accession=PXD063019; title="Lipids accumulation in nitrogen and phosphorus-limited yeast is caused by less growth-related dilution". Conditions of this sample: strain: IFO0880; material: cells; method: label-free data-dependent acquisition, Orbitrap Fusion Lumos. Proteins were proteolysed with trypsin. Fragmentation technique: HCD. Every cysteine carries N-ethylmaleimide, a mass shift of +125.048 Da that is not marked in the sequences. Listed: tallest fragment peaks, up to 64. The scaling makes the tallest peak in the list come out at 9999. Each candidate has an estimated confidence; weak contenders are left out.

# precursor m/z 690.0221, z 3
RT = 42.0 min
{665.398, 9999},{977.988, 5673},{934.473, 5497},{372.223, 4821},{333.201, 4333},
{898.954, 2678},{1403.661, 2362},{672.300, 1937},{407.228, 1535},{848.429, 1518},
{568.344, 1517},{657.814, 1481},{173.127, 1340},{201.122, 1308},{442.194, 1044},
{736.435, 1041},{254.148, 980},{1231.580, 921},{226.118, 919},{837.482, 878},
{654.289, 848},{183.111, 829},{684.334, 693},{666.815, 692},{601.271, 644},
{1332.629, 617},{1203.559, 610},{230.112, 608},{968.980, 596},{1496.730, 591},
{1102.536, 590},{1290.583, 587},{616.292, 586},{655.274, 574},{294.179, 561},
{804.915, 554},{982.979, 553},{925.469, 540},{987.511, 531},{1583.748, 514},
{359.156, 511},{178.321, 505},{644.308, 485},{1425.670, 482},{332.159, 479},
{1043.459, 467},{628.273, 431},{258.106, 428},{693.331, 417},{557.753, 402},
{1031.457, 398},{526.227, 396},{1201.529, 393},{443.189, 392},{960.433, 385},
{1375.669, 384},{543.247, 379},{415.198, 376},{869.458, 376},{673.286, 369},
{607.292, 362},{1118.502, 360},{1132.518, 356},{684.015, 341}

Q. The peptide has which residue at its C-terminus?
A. Lysine, written K.

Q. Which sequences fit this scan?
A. LSATSLREEDETAPPVPQK [confident]

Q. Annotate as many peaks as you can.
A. [(372.223, "y3"), (568.344, "y5"), (665.398, "y6"), (333.201, "y6^2"), (736.435, "y7"), (837.482, "y8"), (804.915, "y14^2"), (848.429, "y15^2"), (898.954, "y16^2"), (934.473, "y17^2"), (977.988, "y18^2"), (201.122, "b2"), (987.511, "b9"), (1102.536, "b10"), (1231.580, "b11"), (616.292, "b11^2"), (1332.629, "b12"), (666.815, "b12^2"), (1403.661, "b13"), (925.469, "y17-H2O^2"), (968.980, "y18-H2O^2"), (183.111, "b2-H2O"), (254.148, "b3-H2O"), (607.292, "b11-H2O^2"), (657.814, "b12-H2O^2"), (693.331, "b13-H2O^2"), (173.127, "a2"), (1375.669, "a13"), (684.015, "precursor-H2O^3"), (226.118, "internal PQ"), (294.179, "internal PPV")]

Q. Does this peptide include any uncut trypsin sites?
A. Yes, 1: after R7.